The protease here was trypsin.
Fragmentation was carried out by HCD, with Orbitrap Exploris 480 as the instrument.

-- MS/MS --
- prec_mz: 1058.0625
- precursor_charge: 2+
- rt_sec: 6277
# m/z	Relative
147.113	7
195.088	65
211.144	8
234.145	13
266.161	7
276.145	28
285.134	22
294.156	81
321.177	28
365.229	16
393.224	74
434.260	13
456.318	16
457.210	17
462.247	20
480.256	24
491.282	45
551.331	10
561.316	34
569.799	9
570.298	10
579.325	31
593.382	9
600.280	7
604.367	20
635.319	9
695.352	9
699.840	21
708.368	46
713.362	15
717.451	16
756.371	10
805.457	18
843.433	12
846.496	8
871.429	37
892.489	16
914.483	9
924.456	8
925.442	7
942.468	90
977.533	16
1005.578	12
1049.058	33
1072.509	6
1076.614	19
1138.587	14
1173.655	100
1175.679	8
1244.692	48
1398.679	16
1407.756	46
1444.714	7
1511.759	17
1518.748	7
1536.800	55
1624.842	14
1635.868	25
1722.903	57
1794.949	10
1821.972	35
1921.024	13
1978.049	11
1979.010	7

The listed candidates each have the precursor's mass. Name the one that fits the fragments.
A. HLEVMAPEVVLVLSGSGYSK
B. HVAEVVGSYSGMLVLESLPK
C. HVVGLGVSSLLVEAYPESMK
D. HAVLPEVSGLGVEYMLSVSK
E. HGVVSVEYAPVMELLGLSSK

Candidate E.

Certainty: high, 99%
Peak annotations: 147.113 -> y1, 234.145 -> y2, 321.177 -> y3, 434.260 -> y4, 491.282 -> y5, 604.367 -> y6, 717.451 -> y7, 846.496 -> y8, 977.533 -> y9, 1173.655 -> y11, 1244.692 -> y12, 1407.756 -> y13, 1536.800 -> y14, 1635.868 -> y15, 1722.903 -> y16, 1821.972 -> y17, 1921.024 -> y18, 1978.049 -> y19, 195.088 -> b2, 294.156 -> b3, 393.224 -> b4, 480.256 -> b5, 579.325 -> b6, 708.368 -> b7, 871.429 -> b8, 942.468 -> b9, 1138.587 -> b11, 569.799 -> b11²⁺, 635.319 -> b12²⁺, 1398.679 -> b13, 699.840 -> b13²⁺, 1511.759 -> b14, 1624.842 -> b15, 1794.949 -> b17, 276.145 -> b3-H2O, 462.247 -> b5-H2O, 561.316 -> b6-H2O, 924.456 -> b9-H2O, 266.161 -> a3, 365.229 -> a4, 551.331 -> a6, 843.433 -> a8, 1049.058 -> prec-H2O²⁺, 457.210 -> internal-PVME, 570.298 -> internal-PVMEL
Likely co-fragmented peptide: FHTVDLPDFPTIEVYTTRPDTLMGASFVALSPDHPLVK, 4+, precursor 1057.54. Ions: 285.134 -> b2, 456.318 -> y4, 600.280 -> b5, 713.362 -> b6, 805.457 -> y7, 892.489 -> y8, 925.442 -> b8, 1005.578 -> y9, 1072.509 -> b9, 1076.614 -> y10, 1175.679 -> y11